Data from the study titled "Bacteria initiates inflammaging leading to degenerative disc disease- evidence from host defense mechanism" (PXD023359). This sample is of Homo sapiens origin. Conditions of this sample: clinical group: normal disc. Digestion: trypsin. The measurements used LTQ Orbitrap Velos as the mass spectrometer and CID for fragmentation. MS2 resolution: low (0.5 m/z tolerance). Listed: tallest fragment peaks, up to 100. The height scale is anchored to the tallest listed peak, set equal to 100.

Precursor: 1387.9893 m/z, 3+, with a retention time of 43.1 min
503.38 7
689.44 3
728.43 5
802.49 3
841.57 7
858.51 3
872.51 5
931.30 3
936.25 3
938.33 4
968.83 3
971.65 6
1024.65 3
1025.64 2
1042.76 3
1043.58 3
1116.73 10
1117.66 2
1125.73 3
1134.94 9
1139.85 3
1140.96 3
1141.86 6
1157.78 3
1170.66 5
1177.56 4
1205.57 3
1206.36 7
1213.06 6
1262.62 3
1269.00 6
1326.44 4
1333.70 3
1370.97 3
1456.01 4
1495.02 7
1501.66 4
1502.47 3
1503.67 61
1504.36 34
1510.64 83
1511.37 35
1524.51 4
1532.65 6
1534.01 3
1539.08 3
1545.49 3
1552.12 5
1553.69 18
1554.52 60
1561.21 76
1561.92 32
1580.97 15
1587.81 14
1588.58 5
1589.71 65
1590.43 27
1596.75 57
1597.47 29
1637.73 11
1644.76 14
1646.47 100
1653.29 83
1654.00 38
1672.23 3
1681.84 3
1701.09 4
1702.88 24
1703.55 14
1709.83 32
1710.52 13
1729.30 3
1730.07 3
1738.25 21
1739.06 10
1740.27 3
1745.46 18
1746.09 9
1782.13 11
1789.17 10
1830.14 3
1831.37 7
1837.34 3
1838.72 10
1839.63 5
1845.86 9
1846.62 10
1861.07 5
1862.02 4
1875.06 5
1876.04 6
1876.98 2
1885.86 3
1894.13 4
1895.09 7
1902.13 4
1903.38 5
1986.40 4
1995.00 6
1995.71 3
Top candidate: AC(+71.04)LQNSAIIATPEQLQAAYEDGFHQC(+57.02)DAGWLADQTVR - speculative
Precursor neutral mass: 4160.946 Da
Peak annotations: y4 503.38; y6 689.44; y7 802.49; b8 872.51; y10 1116.73; y10 isotope 1117.66; y19++ 1134.94; b11 1157.78; y21++ 1205.57; y13-H2O 1501.66; y13-H2O isotope 1502.47; y26++ 1503.67; y27++ 1553.69; b29++ 1587.81; y28++ 1589.71; y31++ 1738.25; y33++ 1838.72; b18 1895.09